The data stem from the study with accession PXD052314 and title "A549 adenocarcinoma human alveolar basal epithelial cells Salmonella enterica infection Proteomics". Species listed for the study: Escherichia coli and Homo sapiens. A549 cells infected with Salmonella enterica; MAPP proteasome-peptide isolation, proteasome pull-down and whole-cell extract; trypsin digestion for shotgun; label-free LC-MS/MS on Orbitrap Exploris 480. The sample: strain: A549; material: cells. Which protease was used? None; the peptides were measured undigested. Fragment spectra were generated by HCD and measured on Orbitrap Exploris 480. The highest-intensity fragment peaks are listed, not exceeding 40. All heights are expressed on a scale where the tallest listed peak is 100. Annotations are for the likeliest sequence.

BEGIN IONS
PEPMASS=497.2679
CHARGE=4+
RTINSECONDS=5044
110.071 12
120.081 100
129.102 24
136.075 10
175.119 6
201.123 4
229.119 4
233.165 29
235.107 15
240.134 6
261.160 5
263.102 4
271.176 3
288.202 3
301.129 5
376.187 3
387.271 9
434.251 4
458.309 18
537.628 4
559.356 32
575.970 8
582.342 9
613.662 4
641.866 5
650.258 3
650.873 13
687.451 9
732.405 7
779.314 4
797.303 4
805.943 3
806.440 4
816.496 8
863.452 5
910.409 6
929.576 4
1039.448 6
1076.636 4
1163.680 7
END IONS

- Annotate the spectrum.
  175.12 y1
288.20 y2
387.27 y3
458.31 y4
559.36 y5
687.45 y6
816.50 y7
929.58 y8
1163.68 y10
582.34 y10^2
650.87 y11^2
434.25 y11^3
732.41 y12^2
805.94 y13^2
537.63 y13^3
863.45 y14^2
575.97 y14^3
613.66 y15^3
261.16 b2
376.19 b3
910.41 b7
271.18 y2-NH3
641.87 y11-H2O^2
233.17 a2
201.12 internal LD-CO
229.12 internal LD
235.11 internal SF
263.10 internal DF
301.13 internal YH
110.07 imm. H
120.08 imm. F
136.08 imm. Y
806.44 y13^2 M+1

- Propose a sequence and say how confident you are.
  {"FLDFYHSFLEKTAVLR": 0.99}